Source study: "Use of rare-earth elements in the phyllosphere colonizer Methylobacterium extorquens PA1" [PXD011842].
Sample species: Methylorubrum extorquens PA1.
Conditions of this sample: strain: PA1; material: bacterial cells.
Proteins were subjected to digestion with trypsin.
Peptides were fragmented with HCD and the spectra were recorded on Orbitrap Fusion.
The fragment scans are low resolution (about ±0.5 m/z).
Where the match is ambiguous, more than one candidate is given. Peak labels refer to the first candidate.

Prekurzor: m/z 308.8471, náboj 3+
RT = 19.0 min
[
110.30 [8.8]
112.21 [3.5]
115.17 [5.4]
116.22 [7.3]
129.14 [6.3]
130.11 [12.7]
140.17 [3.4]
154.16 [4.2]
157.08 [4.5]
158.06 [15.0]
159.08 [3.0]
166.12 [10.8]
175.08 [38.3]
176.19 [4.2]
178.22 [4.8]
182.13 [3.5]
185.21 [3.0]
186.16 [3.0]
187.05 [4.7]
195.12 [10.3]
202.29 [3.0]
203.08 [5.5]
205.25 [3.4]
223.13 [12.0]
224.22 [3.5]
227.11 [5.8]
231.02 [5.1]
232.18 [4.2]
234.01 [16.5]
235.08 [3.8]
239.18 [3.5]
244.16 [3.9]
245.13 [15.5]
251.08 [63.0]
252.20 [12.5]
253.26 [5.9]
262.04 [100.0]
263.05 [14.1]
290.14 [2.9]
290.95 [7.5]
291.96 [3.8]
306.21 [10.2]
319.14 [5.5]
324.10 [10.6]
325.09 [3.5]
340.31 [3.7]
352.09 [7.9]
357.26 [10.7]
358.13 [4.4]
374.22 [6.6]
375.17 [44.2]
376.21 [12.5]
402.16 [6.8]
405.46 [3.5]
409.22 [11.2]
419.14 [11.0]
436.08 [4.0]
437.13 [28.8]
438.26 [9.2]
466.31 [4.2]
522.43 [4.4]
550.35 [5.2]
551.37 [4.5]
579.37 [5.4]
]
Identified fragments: 175.08 y1 +R, 262.04 y2 +S, 375.17 y3 +L, 251.08 b2 +LH, 437.13 b4 +GE, 157.08 y1-H2O, 158.06 y1-NH3, 357.26 y3-H2O, 290.14 b3-H2O, 419.14 b4-H2O, 223.13 a2, 245.13 y4^2 or y2-NH3, 376.21 y3 13C, 438.26 b4 13C
Matches:
1. LHGEILSR, very high
Modified residues: none
Molecular formula: C40H69N13O12
Mass error: +0.7 ppm
Backbone bonds with an ion: 5 of 7
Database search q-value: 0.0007
Source protein: Formate dehydrogenase subunit gamma (fdh2C, Q84FW3)
Protein positions: 96-103
Taxon: Methylorubrum extorquens
Precursor neutral mass: 923.519 Da